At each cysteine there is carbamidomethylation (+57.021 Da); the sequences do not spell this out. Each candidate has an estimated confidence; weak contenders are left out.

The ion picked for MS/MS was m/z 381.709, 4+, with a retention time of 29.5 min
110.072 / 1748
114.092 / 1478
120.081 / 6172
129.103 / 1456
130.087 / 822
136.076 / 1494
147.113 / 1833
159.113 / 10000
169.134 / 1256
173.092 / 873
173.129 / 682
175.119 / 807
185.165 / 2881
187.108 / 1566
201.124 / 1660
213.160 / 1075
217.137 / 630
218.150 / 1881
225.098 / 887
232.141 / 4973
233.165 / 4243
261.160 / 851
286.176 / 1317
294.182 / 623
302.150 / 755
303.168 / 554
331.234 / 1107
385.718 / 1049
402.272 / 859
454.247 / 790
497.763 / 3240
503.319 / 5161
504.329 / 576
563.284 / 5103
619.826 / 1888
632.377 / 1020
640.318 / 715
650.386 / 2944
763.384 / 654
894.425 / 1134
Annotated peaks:
mz,ion
159.113,a2
563.284,y10(2+)
232.141,y2
497.763,y9(2+)
185.165,internal VL-CO
619.826,y11(2+)
110.072,immonium H
187.108,b2
286.176,b3
213.160,internal VL
385.718,y7(2+)
225.098,internal SH
175.119,y1
454.247,y8(2+)
640.318,y6-NH3
303.168,y8(3+)
Putative IDs:
#1 SVVLMSHLGRPDGR (0.99)
Theoretical neutral mass: 1522.8038 Da; Explained intensity: 49%; Bond coverage: 8 of 13; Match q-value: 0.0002; Measured neutral mass: 1522.807 Da
Probably mixed in: LFTALAK (2+), giving y1 147.113, y2 218.150, b2 261.160, y3 331.234, y4 402.272, y5 503.319, y6 650.386

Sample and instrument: The sample was digested using trypsin. Method used for fragmentation: HCD.